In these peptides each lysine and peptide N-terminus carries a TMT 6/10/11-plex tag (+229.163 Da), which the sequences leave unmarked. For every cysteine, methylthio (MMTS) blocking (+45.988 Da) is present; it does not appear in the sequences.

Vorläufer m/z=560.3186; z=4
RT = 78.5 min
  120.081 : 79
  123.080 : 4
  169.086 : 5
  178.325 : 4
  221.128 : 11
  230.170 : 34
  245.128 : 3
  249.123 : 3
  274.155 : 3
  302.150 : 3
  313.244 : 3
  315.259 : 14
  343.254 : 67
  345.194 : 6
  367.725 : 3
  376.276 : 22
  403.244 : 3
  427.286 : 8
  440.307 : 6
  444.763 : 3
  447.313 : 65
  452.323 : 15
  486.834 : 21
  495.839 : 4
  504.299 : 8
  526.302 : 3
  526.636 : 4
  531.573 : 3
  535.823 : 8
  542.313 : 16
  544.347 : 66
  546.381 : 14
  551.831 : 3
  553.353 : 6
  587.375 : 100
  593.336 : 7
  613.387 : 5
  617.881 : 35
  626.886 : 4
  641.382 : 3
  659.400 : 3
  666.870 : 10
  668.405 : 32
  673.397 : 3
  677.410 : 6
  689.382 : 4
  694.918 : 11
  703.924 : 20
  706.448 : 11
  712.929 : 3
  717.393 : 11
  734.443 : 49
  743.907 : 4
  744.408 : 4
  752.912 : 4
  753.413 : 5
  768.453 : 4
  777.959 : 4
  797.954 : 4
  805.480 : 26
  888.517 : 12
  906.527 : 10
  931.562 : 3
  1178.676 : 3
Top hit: IPFFATFDS(ph)KVAK [high, 99%]
Modifications: phosphorylation on S9
Theoretical neutral mass: 2237.2470 Da
Error: -0.8 ppm
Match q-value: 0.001
Fragment annotation: 120.081 imm(F), 221.128 TF-28 internal, 230.170 cleaved tag, 245.128 PF internal, 249.123 TF internal, 315.259 a1, 343.254 b1, 376.276 y1, 440.307 b2, 447.313 y2, 452.323 y4^2+, 486.834 y5-98^2+, 535.823 y5^2+, 544.347 y6-98^2+, 546.381 y3, 587.375 b3, 593.336 y6^2+, 617.881 y7-98^2+, 666.870 y7^2+, 668.405 y8-98^2+, 703.924 y9-98^2+, 706.448 a4, 717.393 y8^2+, 734.443 b4, 743.907 y9-18^2+, 744.408 y9-18^2+ M+1, 752.912 y9^2+, 753.413 y9^2+ M+1, 797.954 b10-98^2+, 805.480 b5, 888.517 b6-18, 906.527 b6

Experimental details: Species: Mus musculus. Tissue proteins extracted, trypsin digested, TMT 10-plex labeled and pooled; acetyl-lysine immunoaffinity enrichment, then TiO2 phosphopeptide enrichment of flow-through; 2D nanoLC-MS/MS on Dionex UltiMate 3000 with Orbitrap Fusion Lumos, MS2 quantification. Proteolysis: trypsin. Acquired on Orbitrap Fusion Lumos.